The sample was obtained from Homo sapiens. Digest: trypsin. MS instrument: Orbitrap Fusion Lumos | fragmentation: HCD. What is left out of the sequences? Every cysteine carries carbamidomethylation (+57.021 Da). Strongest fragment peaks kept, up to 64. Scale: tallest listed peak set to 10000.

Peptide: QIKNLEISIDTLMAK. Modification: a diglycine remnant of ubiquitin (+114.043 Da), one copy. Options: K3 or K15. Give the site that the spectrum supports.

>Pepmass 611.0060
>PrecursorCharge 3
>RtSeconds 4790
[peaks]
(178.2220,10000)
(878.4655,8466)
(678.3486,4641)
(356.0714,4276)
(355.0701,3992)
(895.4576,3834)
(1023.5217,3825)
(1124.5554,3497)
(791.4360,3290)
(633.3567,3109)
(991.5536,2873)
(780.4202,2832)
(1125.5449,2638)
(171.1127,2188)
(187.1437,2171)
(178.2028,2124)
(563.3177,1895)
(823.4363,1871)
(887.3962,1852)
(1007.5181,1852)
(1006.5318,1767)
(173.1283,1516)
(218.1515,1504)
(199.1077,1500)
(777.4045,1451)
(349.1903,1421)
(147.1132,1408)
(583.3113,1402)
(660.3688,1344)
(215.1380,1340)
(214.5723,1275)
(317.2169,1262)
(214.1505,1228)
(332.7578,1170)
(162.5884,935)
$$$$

The site of modification is K3; the peptide is QIK[+114.0429]NLEISIDTLMAK. A modification at K3 accounts for y6 at 678.3486, y7 at 791.4360 and y8 at 878.4655, whereas one at K15 does not.

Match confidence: very high, 99%
Ions assigned: 147.1132: y1; 218.1515: y2; 349.1903: y3; 563.3177: y5; 678.3486: y6; 791.4360: y7; 823.4363: b6-NH3; 878.4655: y8; 991.5536: y9